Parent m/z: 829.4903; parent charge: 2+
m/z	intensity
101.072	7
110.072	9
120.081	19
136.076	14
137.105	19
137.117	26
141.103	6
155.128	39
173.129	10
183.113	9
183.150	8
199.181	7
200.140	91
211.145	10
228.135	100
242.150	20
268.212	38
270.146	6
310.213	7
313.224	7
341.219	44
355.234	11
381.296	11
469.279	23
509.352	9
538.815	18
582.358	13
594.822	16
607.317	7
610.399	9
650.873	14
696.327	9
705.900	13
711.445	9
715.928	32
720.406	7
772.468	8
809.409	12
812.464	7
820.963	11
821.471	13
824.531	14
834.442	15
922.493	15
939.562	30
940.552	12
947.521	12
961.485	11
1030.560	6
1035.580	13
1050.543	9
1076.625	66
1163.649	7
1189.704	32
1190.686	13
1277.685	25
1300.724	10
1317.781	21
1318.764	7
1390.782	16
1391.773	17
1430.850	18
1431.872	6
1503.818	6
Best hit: NILQLHDLTTGALLK(+8.01) (confidence 0.99)
Modifications: a heavy SILAC label on K15
Error: +0.4 ppm
Bonds covered: 13 of 14
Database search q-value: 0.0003
Measured neutral mass: 1656.966 Da
Interpreted peaks: y1 +K(+8.01) (155.128), y2 +L (268.212), y3 +L (381.296), y5 +GA (509.352), y6 +T (610.399), y7 +T (711.445), y8 +L (824.531), y9 +D (939.562), y10 +H (1076.625), y10^2 (538.815), y11 +L (1189.704), y12 +Q (1317.781), y13 +L (1430.850), y13^2 (715.928), y14^2 +I (772.468), b2 +NI (228.135), b3 +L (341.219), b4 +Q (469.279), b5 +L (582.358), b7 +HD (834.442), b8 +L (947.521), b12 (1277.685), b13 +L (1390.782), y1-H2O (137.117), y12-NH3 (1300.724), y12-NH3^2 (650.873), b9-H2O (1030.560), b11-H2O^2 (594.822), a2 (200.140), a3 (313.224), internal-LQ (242.150), internal-ILQ (355.234), imm. Q (101.072), imm. H (110.072), b13 isotope (1391.773)

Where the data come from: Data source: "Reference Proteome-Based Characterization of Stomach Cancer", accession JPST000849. The sample under study is from Homo sapiens. Experimental condition: strain: SNU-1; material: cells; health: stomach cancer; fraction: fraction 7. Enzyme: trypsin. Spectra were acquired by HCD fragmentation; the instrument was Q Exactive.